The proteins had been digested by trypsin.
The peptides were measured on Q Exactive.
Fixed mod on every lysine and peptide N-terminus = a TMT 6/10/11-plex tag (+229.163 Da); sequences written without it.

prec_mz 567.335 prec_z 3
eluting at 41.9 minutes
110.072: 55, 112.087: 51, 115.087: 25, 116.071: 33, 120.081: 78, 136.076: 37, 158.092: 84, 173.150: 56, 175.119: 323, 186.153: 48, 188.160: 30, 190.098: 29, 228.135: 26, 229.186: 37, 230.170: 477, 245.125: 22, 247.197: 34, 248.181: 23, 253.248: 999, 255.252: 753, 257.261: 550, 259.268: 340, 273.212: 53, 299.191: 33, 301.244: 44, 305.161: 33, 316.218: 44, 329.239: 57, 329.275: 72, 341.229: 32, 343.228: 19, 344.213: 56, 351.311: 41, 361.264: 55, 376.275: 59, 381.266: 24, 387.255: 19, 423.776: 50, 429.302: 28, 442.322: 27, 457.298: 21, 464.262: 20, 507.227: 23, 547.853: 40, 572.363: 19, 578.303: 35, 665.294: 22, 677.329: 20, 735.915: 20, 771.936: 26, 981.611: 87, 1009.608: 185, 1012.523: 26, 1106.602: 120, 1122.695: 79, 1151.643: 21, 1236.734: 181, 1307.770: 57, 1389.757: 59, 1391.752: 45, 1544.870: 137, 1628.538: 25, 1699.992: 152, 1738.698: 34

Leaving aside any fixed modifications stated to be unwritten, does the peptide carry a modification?
Modifications to report: none.

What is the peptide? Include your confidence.
* TKTGYINAAFR: near certain, 99%

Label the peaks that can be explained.
ion	m/z
immonium R-NH3	112.09
immonium F	120.08
immonium Y	136.08
y1-NH3	158.09
y1	175.12
whole tag	230.17
y2-NH3	305.16
b4^2	423.78
y4	464.26
y5	578.30
a5	981.61
b5	1009.61
y9	1012.52
b6	1122.70
b7	1236.73
b8	1307.77
parent	1699.99